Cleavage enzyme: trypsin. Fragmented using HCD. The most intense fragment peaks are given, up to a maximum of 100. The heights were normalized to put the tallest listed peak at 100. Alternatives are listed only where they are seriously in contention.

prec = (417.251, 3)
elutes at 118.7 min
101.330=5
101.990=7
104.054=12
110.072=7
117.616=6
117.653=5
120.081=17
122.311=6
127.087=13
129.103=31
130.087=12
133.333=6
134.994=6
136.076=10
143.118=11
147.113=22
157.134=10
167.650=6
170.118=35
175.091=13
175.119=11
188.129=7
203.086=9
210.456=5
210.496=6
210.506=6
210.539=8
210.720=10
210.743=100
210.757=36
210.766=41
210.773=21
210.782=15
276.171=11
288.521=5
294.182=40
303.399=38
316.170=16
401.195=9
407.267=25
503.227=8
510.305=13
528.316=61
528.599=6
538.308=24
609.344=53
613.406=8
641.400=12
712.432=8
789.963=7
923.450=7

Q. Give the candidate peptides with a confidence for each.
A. KALTGGIAMLFK [secure]

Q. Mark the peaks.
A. y1 (147.113), y2 (294.182), y3 (407.267), y4 (538.308), y5 (609.344), b6 (528.316), b7 (641.400), b8 (712.432), y1-H2O (129.103), y1-NH3 (130.087), y2-H2O (276.171), b6-H2O (510.305), a7 (613.406), int. IAM (316.170), M immonium (104.054), F immonium (120.081)